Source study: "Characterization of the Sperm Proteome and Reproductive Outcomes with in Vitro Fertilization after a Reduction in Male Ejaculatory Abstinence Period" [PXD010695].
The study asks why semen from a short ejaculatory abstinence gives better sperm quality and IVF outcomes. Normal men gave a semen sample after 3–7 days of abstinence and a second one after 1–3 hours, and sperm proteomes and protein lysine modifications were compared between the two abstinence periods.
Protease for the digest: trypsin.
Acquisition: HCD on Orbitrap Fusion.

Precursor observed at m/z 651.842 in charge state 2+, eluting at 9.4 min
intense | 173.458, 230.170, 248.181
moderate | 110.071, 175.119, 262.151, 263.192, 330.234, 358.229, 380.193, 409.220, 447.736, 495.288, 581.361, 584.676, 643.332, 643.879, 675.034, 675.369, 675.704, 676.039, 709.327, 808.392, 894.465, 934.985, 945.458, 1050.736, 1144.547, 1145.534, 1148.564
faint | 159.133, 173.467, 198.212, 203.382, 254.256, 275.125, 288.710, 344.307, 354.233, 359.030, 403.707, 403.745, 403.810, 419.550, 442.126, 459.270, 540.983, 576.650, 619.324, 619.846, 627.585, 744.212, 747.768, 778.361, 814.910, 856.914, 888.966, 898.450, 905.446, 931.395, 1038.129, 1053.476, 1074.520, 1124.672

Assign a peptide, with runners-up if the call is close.
  [TMT6plex]-QHVANDYAR | fairly confident, 95%

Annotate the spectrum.
- 230.17: tag ion
- 409.22: y3
- 110.07: Imm-H
- 175.12: y1
- 894.47: b6
- 945.46: y8
- 447.74: b6++
- 495.29: b2
- 358.23: b1
- 643.33: prec-NH3++
- 709.33: y6
- 330.23: a1
- 808.39: y7

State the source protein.
Lysosomal alpha-mannosidase (MAN2B1, O00754), residues 455 to 463.

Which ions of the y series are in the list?
y1, y3, y6, y7 and y8.

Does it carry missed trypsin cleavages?
Zero.